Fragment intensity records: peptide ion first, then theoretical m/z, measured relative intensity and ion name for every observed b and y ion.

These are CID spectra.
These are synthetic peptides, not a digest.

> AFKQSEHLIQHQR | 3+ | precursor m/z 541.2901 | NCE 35
152.092 1 y2²⁺
174.108 1 b3²⁺
175.119 3 y1
219.113 5 b2
220.622 2 y3²⁺
238.137 1 b4²⁺
284.651 1 y4²⁺
303.178 9 y2
341.193 4 y5²⁺
346.174 1 b6²⁺
347.208 2 b3
397.735 12 y6²⁺
414.704 12 b7²⁺
440.236 25 y3
466.265 14 y7²⁺
471.246 16 b8²⁺
475.266 8 b4
527.788 15 b9²⁺
530.786 5 y8²⁺
562.298 1 b5
568.295 41 y4
574.302 19 y9²⁺
591.817 6 b10²⁺
638.331 51 y10²⁺
660.346 7 b11²⁺
681.379 41 y5
691.341 6 b6
702.379 100 y11²⁺
724.376 9 b12²⁺
775.913 4 y12²⁺
794.463 12 y6
828.400 7 b7
931.522 2 y7
941.484 3 b8
1054.568 1 b9
1060.565 1 y8
1147.597 1 y9
1182.627 1 b10
1319.686 1 b11

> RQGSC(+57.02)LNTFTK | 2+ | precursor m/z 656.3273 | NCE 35
248.160 23 y2
285.167 3 b2
295.129 1 b5²⁺
342.188 3 b3
351.671 1 b6²⁺
362.205 1 y6²⁺
395.229 19 y3
408.693 2 b7²⁺
429.220 6 b4
442.221 2 y7²⁺
459.217 27 b8²⁺
496.277 16 y4
532.751 5 b9²⁺
578.277 1 y10²⁺
583.275 21 b10²⁺
589.251 13 b5
610.320 18 y5
702.335 27 b6
723.404 6 y6
816.378 47 b7
883.434 5 y7
917.426 58 b8
970.466 2 y8
1027.488 7 y9
1064.494 100 b9
1155.546 10 y10
1165.542 60 b10

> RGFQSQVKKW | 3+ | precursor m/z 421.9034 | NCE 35
167.100 1 y2²⁺
181.103 4 b3²⁺
205.097 32 y1
214.130 5 b2
231.147 11 y3²⁺
245.132 20 b4²⁺
280.681 14 y4²⁺
288.648 31 b5²⁺
333.192 42 y2
344.711 12 y5²⁺
352.677 6 b6²⁺
361.198 45 b3
388.227 34 y6²⁺
402.212 19 b7²⁺
452.256 2 y7²⁺
461.287 46 y3
466.259 4 b8²⁺
489.257 80 b4
530.307 100 b9²⁺
554.301 12 y9²⁺
560.355 66 y4
576.289 27 b5
688.414 13 y5
704.347 30 b6
775.446 19 y6
803.416 35 b7
903.505 1 y7
931.511 23 b8

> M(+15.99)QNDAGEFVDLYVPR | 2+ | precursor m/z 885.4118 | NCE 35
272.172 32 y2
276.101 5 b2
371.240 37 y3
390.144 4 b3
431.245 2 y7²⁺
505.171 12 b4
534.303 49 y4
569.301 5 y9²⁺
576.208 17 b5
633.230 4 b6
633.330 4 y11²⁺
647.388 33 y5
690.843 3 y12²⁺
762.272 100 b7
762.414 100 y6
811.894 13 y14²⁺
861.483 32 y7
909.341 7 b8
1008.409 62 b9
1008.551 62 y8
1123.436 38 b10
1137.594 28 y9
1194.615 53 y10
1236.520 21 b11
1265.652 20 y11
1380.679 9 y12
1399.583 38 b12
1494.722 15 y13
1498.652 46 b13
1595.705 4 b14

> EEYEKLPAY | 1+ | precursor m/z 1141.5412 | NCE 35
350.171 1 y3
422.156 1 b3
463.255 2 y4
551.198 6 b4
591.350 3 y5
679.293 16 b5
720.393 1 y6
792.377 100 b6
883.456 2 y7
889.430 3 b7
960.467 9 b8
1012.499 1 y8

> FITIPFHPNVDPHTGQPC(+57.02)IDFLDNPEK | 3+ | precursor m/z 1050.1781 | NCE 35
301.643 1 y5²⁺
358.185 1 y6²⁺
362.207 2 b3
373.208 1 y3
428.739 1 b7²⁺
475.292 1 b4
477.266 1 b8²⁺
487.251 8 y4
489.232 1 y8²⁺
534.287 1 b9²⁺
572.344 1 b5
583.821 1 b10²⁺
602.278 2 y5
641.335 1 b11²⁺
674.316 3 y11²⁺
715.362 3 y6
719.413 1 b6
738.345 2 y12²⁺
758.391 2 b13²⁺
766.856 1 y13²⁺
817.380 2 y14²⁺
837.425 4 b15²⁺
856.472 6 b7
862.430 8 y7
885.909 42 y15²⁺
901.455 11 b16²⁺
953.524 2 b8
977.457 5 y8
991.949 5 y17²⁺
1029.996 5 b18²⁺
1041.484 9 y18²⁺
1067.567 1 b9
1086.538 2 b19²⁺
1090.542 12 y9
1098.505 1 y19²⁺
1144.052 2 b20²⁺
1166.636 2 b10
1215.561 2 y21²⁺
1217.586 1 b21²⁺
1250.572 2 y10
1274.128 2 b22²⁺
1281.663 100 b11
1289.095 1 y22²⁺
1347.625 29 y11
1378.715 1 b12
1388.663 2 b24²⁺
1394.163 3 y24²⁺
1437.189 2 b25²⁺
1475.683 2 y12
1501.711 1 b26²⁺
1515.774 2 b13
1532.705 4 y13
1616.822 2 b14
1633.753 3 y14
1770.812 1 y15
1801.902 1 b16
1867.864 2 y16

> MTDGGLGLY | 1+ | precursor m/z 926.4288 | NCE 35
295.165 1 y2
348.122 2 b3
352.187 1 y3
405.144 1 b4
462.165 1 b5
465.271 5 y4
522.292 2 y5
575.249 17 b6
579.314 8 y6
632.271 14 b7
694.341 5 y7
745.355 100 b8
795.388 2 y8

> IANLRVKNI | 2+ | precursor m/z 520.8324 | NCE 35
185.128 8 b2
237.158 1 y4²⁺
246.145 13 y2
299.171 8 b3
315.208 1 y5²⁺
334.216 1 b6²⁺
374.240 9 y3
398.264 12 b7²⁺
412.255 5 b4
428.772 41 y7²⁺
455.285 85 b8²⁺
464.290 100 y8²⁺
473.308 7 y4
568.357 12 b5
629.409 13 y5
667.425 10 b6
742.493 9 y6
795.520 60 b7
856.536 24 y7
909.563 3 b8
927.573 7 y8

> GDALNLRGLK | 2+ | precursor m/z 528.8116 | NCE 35
173.056 1 b2
244.093 4 b3
260.197 1 y2
317.218 2 y3
350.727 2 y6²⁺
357.177 1 b4
370.706 1 b7²⁺
399.217 1 b8²⁺
407.269 7 y7²⁺
442.787 100 y8²⁺
455.759 1 b9²⁺
471.220 1 b5
473.319 4 y4
500.301 2 y9²⁺
584.304 1 b6
586.404 6 y5
700.446 19 y6
740.405 3 b7
797.426 2 b8
813.531 3 y7
884.568 1 y8
910.510 12 b9
999.595 1 y9

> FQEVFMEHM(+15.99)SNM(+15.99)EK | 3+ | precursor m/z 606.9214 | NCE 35
212.099 1 y3²⁺
269.121 1 y4²⁺
276.134 12 b2
276.155 12 y2
386.154 1 y6²⁺
405.177 4 b3
423.191 1 y3
454.684 2 y7²⁺
504.245 2 b4
519.205 1 y8²⁺
524.732 1 b8²⁺
537.234 1 y4
584.725 4 y9²⁺
598.249 10 b9²⁺
624.266 1 y5
641.765 1 b10²⁺
651.314 1 b5
658.259 15 y10²⁺
698.787 1 b11²⁺
707.794 20 y11²⁺
771.301 1 y6
772.304 100 b12²⁺
772.315 100 y12²⁺
782.354 1 b6
836.344 5 y13²⁺
836.826 5 b13²⁺
908.360 1 y7
911.397 1 b7
1037.403 1 y8
1048.456 1 b8
1168.443 1 y9
1315.512 1 y10

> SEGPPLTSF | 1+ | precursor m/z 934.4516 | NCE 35
354.166 1 y3
371.156 1 b4
467.250 1 y4
468.209 2 b5
564.303 8 y5
581.293 35 b6
661.356 81 y6
682.341 69 b7
718.377 100 y7
769.373 42 b8
847.420 1 y8

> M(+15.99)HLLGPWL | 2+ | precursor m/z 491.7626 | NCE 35
256.138 1 b4²⁺
285.102 3 b2
318.181 7 y2
333.176 2 b6²⁺
398.186 10 b3
415.234 14 y3
426.215 100 b7²⁺
472.255 29 y4
511.270 34 b4
568.291 17 b5
585.340 9 y5
665.344 8 b6
698.424 1 y6
835.482 1 y7
851.423 42 b7

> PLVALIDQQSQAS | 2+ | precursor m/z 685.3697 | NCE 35
211.144 2 b2
305.146 1 y3
310.213 8 b3
381.250 7 b4
392.178 3 y4
494.334 22 b5
520.236 6 y5
607.418 100 b6
648.295 6 y6
722.445 8 b7
763.322 75 y7
850.503 7 b8
876.406 17 y8
978.562 12 b9
989.490 9 y9
1060.527 10 y10
1065.594 5 b10
1159.595 1 y11
1193.652 12 b11
1264.690 1 b12
1272.679 1 y12